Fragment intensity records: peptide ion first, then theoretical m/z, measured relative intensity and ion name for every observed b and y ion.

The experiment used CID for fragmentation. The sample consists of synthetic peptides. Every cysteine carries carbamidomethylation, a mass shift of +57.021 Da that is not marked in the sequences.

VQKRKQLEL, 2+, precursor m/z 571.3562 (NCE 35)
228.134 : 4 b2,
374.229 : 1 y3,
384.746 : 3 b6++,
441.288 : 29 b7++,
457.793 : 8 y7++,
502.287 : 2 y4,
505.809 : 100 b8++,
512.330 : 6 b4,
521.822 : 6 y8++,
630.382 : 3 y5,
640.425 : 6 b5,
768.484 : 7 b6,
786.483 : 4 y6,
881.568 : 5 b7,
914.578 : 10 y7

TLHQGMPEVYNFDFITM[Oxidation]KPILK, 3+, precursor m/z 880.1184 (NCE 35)
352.198 : 9 b3,
423.760 : 9 y7++,
470.334 : 12 y4,
480.257 : 12 b4,
537.278 : 9 b5,
553.836 : 9 y9++,
598.429 : 9 y5,
611.349 : 6 y10++,
635.798 : 6 b11++,
668.318 : 21 b6,
709.332 : 6 b12++,
741.905 : 6 y12++,
745.464 : 9 y6,
765.371 : 6 b7,
823.437 : 15 y13++,
840.380 : 12 b14++,
846.512 : 36 y7,
894.414 : 3 b8,
896.922 : 6 b15++,
937.492 : 9 y15++,
959.596 : 12 y8,
986.018 : 94 y16++,
993.482 : 9 b9,
1051.539 : 24 y17++,
1080.049 : 100 y18++,
1085.011 : 12 b18++,
1106.664 : 9 y9,
1144.079 : 55 y19++,
1156.546 : 9 b10,
1190.079 : 6 b20++,
1212.608 : 21 y20++,
1221.691 : 9 y10,
1246.621 : 9 b21++,
1368.760 : 3 y11,
1792.836 : 3 b15

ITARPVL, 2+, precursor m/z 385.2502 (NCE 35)
132.102 : 5 y1,
215.139 : 39 b2,
270.169 : 2 b5++,
286.176 : 12 b3,
319.703 : 15 b6++,
328.223 : 9 y3,
442.277 : 6 b4,
484.324 : 15 y4,
555.361 : 100 y5,
638.398 : 17 b6,
656.409 : 26 y6